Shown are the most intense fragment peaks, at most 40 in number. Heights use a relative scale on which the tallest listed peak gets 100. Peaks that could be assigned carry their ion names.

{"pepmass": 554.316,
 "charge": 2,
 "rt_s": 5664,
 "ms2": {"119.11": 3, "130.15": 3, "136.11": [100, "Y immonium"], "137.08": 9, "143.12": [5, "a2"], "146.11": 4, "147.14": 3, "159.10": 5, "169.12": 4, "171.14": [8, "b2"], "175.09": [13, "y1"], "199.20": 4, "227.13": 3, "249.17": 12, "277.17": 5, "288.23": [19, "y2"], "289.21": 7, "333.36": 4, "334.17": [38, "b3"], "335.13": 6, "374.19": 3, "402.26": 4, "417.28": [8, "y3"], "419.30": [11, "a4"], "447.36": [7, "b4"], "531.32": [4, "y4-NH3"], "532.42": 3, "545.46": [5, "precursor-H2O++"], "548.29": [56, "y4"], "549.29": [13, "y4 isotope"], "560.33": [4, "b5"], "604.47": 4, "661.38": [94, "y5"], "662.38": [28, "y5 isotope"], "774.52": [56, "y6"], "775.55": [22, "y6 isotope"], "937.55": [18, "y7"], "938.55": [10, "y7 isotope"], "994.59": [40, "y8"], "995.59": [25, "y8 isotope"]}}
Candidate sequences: {"LGYLLMELR": "high"}
Elemental formula: C51H86N12O13S
Explained intensity: 87%
Bond coverage: 8 of 8
Order taken from the database: none

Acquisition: Proteins were cut into peptides with trypsin. Instrument: Orbitrap Fusion; fragmentation: HCD. Low-resolution MS/MS; allow 0.5 m/z on fragment masses.